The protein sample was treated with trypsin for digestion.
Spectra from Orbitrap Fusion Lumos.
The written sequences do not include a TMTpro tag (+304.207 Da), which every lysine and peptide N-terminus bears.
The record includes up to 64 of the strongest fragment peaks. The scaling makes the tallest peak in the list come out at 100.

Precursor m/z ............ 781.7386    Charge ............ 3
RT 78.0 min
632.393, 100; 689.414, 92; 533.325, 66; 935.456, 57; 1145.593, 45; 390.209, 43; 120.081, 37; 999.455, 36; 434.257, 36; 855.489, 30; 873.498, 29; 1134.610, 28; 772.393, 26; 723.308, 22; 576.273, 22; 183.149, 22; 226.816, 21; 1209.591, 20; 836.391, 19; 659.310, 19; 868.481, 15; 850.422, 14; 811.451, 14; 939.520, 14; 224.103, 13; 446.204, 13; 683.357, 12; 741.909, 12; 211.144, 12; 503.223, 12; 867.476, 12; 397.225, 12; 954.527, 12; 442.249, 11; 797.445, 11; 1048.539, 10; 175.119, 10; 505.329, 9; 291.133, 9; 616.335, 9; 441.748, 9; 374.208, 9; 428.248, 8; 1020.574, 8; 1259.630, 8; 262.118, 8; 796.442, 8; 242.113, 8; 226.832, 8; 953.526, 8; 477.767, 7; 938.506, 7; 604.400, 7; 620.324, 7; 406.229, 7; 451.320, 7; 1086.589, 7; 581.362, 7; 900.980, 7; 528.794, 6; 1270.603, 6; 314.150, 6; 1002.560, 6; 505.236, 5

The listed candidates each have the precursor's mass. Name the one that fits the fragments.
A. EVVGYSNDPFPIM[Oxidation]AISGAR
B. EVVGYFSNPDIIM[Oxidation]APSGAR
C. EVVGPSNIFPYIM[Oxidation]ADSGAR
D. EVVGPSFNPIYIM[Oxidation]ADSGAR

Choice D (EVVGPSFNPIYIM[Oxidation]ADSGAR). How many b and y ions match? 7 for A, 7 for B, 12 for C and 15 for D.

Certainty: 99%
Assigned peaks: {"120.081": "Imm-F", "175.119": "y1", "183.149": "PI-CO internal", "211.144": "PI internal", "224.103": "GPS-H2O internal", "242.113": "GPS internal", "262.118": "FN internal", "374.208": "PIY internal", "390.209": "y4", "434.257": "b1", "446.204": "PSFN internal", "505.236": "y5", "505.329": "a2", "533.325": "b2", "576.273": "y6", "604.400": "a3", "632.393": "b3", "659.310": "y7-CH4SO", "689.414": "b4", "723.308": "y7", "772.393": "y8-CH4SO", "836.391": "y8", "855.489": "b6-H2O", "873.498": "b6", "935.456": "y9-CH4SO", "999.455": "y9", "1002.560": "b7-H2O", "1020.574": "b7", "1048.539": "y10-CH4SO", "1134.610": "b8", "1145.593": "y11-CH4SO", "1209.591": "y11", "1259.630": "y12-CH4SO"}
Probably co-isolated: LYTEAATSDFAALAQTAHR (3+, m/z 781.07): b2 581.362, y6 683.357, y7 796.442, b4 811.451, y8 867.476, b6 953.526